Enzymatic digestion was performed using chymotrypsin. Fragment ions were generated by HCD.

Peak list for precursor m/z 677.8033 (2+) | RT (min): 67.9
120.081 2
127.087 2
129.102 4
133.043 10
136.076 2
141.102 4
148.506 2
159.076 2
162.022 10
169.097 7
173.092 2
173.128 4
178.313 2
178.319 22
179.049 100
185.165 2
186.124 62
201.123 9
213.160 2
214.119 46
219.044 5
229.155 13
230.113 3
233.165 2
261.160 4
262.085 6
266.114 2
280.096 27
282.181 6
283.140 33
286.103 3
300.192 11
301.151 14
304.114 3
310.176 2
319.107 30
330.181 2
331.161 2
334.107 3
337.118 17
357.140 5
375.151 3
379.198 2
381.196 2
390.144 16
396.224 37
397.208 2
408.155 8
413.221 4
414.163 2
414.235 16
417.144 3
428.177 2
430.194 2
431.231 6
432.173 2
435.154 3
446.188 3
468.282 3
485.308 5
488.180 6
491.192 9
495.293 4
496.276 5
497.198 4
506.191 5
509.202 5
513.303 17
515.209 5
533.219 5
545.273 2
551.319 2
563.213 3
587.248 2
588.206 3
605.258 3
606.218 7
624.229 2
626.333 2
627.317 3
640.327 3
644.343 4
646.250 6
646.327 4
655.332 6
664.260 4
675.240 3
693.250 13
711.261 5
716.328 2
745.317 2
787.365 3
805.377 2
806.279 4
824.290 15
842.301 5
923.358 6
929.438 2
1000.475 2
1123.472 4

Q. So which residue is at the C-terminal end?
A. That is cysteine (C).

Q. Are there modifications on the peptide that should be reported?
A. Yes. The peptide carries the following: carbamidomethylation on C13.

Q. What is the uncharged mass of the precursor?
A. Multiplying (m/z − 1.00728) by 2 gives a neutral mass of 1353.592 Da.

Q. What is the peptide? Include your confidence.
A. {"NVSLVMSDTAGTC(cam)": 0.99}

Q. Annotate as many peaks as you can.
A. {"imm(C(cam))": 133.043, "internal GT": 159.076, "internal TA": 173.092, "internal SL-CO": 173.128, "y1": 179.049, "internal LV-CO": 185.165, "a2": 186.124, "internal SL": 201.123, "internal LV": 213.160, "b2": 214.119, "internal TAG": 230.113, "y2-H2O": 262.085, "y2": 280.096, "internal VSL-H2O": 282.181, "b3-H2O": 283.140, "internal SDT-H2O": 286.103, "internal VSL": 300.192, "b3": 301.151, "internal SDT": 304.114, "y3-H2O": 319.107, "internal TAGT": 331.161, "internal MSD": 334.107, "y3": 337.118, "internal SDTA": 375.151, "y4-H2O": 390.144, "b4-H2O": 396.224, "b4-NH3": 397.208, "y4": 408.155, "b4": 414.235, "internal SLVM": 431.231, "internal MSDT": 435.154, "a5": 485.308, "y5-H2O": 491.192, "b5-H2O": 495.293, "b5-NH3": 496.276, "y5": 509.202, "b5": 513.303, "y6-H2O": 606.218, "y6": 624.229, "b6-H2O": 626.333, "b6-NH3": 627.317, "b6": 644.343, "y7-H2O": 693.250, "y7": 711.261, "y8-H2O": 824.290, "y8": 842.301, "y9-H2O": 923.358, "b9-H2O": 929.438, "b10-H2O": 1000.475, "y11-H2O": 1123.472}

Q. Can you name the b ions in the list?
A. b2, b3, b4, b5 and b6.

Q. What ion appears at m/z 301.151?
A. That peak, m/z 301.151, is b3: the first 3 residues (NVS), charge 1+.

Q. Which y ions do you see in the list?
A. y1, y2, y3, y4, y5, y6, y7 and y8.

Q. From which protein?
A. Immunoglobulin mu heavy chain (P0DOX6), residues 563 to 575.